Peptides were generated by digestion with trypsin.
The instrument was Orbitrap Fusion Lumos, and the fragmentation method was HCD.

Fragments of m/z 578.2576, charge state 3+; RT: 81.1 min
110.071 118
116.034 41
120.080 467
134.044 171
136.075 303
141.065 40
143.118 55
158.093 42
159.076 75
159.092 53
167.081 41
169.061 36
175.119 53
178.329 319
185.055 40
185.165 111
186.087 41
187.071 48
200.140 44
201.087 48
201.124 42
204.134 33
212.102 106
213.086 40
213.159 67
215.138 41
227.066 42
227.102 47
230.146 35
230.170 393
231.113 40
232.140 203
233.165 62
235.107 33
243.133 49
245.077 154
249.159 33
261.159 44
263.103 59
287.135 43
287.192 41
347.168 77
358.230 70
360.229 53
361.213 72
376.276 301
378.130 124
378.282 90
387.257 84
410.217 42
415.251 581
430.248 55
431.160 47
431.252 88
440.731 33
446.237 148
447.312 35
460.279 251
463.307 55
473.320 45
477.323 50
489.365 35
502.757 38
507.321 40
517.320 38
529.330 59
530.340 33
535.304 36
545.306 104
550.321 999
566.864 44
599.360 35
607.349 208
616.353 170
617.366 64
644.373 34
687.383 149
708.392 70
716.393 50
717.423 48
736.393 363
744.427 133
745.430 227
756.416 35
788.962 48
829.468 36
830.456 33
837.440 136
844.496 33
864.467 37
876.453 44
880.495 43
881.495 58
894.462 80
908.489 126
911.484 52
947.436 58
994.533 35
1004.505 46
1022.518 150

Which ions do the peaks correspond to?
134.044 = y1, 361.213 = b1, 460.279 = b2, 607.349 = b3, 736.393 = b4, 837.440 = b5, 894.462 = b6, 1022.518 = b7, 116.034 = y1-H2O, 245.077 = y2-H2O, 876.453 = b6-H2O, 1004.505 = b7-H2O, 708.392 = a4, 287.135 = int(TGQ), 378.130 = int(FDD), 120.080 = immonium F, 230.170 = cleaved tag

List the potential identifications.
(+229.16)-MVFETGQFDDAED
Estimated probability: 99%

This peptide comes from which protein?
Coordinator of PRMT5 and differentiation stimulator (COPRS, Q9NQ92), residues 172 to 184.

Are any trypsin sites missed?
Missed sites: 0.